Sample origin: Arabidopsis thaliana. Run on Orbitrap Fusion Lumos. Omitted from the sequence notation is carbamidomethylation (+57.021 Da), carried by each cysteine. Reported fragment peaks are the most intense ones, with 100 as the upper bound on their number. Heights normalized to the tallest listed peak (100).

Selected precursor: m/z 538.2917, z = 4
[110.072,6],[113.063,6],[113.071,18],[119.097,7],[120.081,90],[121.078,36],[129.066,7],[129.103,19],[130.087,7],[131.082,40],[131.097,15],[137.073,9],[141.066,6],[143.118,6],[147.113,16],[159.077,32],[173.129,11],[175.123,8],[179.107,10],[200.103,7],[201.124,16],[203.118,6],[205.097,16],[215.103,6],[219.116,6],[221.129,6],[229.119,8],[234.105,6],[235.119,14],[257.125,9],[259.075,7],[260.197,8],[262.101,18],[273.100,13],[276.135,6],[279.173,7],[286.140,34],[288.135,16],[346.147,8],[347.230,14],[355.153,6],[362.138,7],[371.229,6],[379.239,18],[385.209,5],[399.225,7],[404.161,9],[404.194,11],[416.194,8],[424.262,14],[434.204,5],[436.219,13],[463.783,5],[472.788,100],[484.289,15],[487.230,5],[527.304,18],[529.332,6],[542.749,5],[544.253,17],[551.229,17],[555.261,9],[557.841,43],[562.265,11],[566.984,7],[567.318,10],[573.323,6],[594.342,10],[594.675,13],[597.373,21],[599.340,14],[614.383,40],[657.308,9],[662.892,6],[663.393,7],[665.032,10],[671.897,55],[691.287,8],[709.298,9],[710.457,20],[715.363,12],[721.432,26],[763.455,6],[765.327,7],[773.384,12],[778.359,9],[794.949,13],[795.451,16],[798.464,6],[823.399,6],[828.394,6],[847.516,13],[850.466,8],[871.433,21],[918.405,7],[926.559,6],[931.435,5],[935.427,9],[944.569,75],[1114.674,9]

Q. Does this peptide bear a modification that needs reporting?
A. Yes, the following: oxidation on M7.

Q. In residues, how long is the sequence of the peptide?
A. 20 residues long.

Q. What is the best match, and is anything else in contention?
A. GTFGAQM[Oxidation]VDLGLPHIIHSLK
Match probability: 99%

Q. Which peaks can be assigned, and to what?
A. y8^2 = 472.788 | immonium F = 120.081 | y8 = 944.569 | y12^2 = 671.897 | y10^2 = 557.841 | y11^2 = 614.383 | a2 = 131.082 | int(DLG) = 286.140 | b2 = 159.077 | y13^2 = 721.432 | y5 = 597.373 | y6 = 710.457 | y1-H2O = 129.103 | b6-H2O = 544.253 | y1 = 147.113 | b3-H2O = 288.135 | y14^2+i = 795.451 | int(FG) = 205.097 | int(SL) = 201.124 | y4 = 484.289 | int(PH) = 235.119 | y3 = 347.230 | y7^2 = 424.262 | y14^2 = 794.949 | y7 = 847.516 | b6 = 562.265 | int(FGAQ) = 404.194 | int(SL-CO) = 173.129 | y10 = 1114.674 | int(GAQM[Oxidation]) = 404.161 | b7 = 709.298 | int(GAQ) = 257.125 | y2 = 260.197 | b7-H2O = 691.287 | b5-H2O = 416.194 | int(DL) = 229.119 | y15-NH3^2 = 850.466 | int(M[Oxidation]VD) = 362.138 | int(GA) = 129.066 | int(DLGL) = 399.225 | y1-NH3 = 130.087 | int(AQ) = 200.103 | y12-H2O^2+i = 663.393 | b2-H2O = 141.066 | int(VD) = 215.103 | int(FGA) = 276.135 | y9^2 = 529.332 | y12-H2O^2 = 662.892 | immonium H = 110.072 | y8-H2O = 926.559 | b5 = 434.204 | int(VDLG) = 385.209 | y8-H2O^2 = 463.783